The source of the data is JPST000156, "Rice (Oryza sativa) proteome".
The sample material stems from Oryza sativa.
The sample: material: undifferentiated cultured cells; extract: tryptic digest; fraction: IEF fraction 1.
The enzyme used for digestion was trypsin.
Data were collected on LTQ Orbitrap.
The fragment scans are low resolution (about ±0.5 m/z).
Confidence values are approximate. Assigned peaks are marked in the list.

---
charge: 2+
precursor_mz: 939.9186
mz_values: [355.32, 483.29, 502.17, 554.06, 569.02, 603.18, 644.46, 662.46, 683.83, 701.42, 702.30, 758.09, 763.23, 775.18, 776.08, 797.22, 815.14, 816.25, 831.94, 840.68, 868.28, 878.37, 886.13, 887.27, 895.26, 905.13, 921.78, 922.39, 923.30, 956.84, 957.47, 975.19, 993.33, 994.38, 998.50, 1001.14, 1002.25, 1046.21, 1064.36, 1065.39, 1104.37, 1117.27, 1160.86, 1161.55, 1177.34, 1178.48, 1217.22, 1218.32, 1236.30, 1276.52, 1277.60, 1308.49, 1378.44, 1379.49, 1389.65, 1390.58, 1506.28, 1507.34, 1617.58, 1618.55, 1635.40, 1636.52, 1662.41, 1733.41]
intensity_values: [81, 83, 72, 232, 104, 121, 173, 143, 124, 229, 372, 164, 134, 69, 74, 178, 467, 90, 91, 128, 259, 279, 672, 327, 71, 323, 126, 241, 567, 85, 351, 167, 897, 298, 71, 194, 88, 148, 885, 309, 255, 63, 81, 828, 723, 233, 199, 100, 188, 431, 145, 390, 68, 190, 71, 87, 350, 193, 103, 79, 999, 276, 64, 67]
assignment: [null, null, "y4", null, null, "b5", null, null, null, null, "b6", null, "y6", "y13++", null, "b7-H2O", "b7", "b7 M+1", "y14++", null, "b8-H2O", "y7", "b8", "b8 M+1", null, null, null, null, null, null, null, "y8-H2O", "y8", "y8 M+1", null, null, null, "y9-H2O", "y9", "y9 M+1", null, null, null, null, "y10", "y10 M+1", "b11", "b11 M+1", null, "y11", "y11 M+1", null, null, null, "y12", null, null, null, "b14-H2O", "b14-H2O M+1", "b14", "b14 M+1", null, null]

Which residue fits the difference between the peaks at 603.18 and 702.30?
The gap is 99.12, which matches valine (V), residue mass 99.07.

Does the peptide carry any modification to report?
Yes, the peptide bears carbamidomethylation on C4 and carbamidomethylation on C12.

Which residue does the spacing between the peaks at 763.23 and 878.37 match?
Observed 115.14, residue mass 115.03, matched to aspartate (D).

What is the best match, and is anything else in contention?
DTIC[Carbamidomethyl]IVLADDTC[Carbamidomethyl]EEPK
Conf.: 99%
Also possible: none found

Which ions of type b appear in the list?
b5, b6, b7, b8, b11 and b14.

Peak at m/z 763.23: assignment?
Peak at m/z 763.23, assigned y6: the last 6 residues (TCEEPK), charge 1+.

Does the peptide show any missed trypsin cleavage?
It has none.